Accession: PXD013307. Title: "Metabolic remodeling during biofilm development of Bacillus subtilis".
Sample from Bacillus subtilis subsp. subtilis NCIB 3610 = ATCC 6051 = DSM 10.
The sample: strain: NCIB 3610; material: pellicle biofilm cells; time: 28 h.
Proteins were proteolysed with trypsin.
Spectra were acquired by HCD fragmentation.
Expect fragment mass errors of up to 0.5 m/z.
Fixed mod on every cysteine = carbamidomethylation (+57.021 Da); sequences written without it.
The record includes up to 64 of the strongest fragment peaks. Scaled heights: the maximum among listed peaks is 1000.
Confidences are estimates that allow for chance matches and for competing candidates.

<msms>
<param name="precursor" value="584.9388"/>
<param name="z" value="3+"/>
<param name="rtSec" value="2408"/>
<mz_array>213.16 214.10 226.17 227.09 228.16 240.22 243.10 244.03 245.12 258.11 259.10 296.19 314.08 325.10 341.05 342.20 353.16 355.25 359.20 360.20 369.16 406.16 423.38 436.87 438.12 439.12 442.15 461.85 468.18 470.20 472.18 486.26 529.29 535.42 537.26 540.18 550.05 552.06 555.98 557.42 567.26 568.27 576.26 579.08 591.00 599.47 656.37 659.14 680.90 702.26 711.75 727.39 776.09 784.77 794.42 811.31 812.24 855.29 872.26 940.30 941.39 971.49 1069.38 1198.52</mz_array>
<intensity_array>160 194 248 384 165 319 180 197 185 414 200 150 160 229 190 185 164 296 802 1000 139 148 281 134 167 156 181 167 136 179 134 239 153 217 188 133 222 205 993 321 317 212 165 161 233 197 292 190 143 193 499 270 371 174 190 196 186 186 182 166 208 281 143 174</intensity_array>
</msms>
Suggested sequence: SPEQIEEEMKEFEK - very high
PTMs: none
Error: +1.2 ppm
Intensity explained: 30%
Bond coverage: 9 of 13
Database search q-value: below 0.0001
Order taken from the database: M9-E11, F12-K14
Labelled peaks: 555.98 [y13+++], 258.11 [y2-H2O], 776.09 [y12-H2O++], 656.37 [y10++ or a6], 423.38 [y3], 535.42 [y8++], 811.31 [y6], 794.42 [y6-NH3], 537.26 [b9++ or b5-H2O], 442.15 [b4], 1198.52 [y9], 784.77 [y12++], 438.12 [y10+++], 940.30 [y7], 579.08 [prec-H2O+++], 314.08 [b3], 296.19 [b3-H2O], 406.16 [y3-NH3 or y6++], 1069.38 [y8]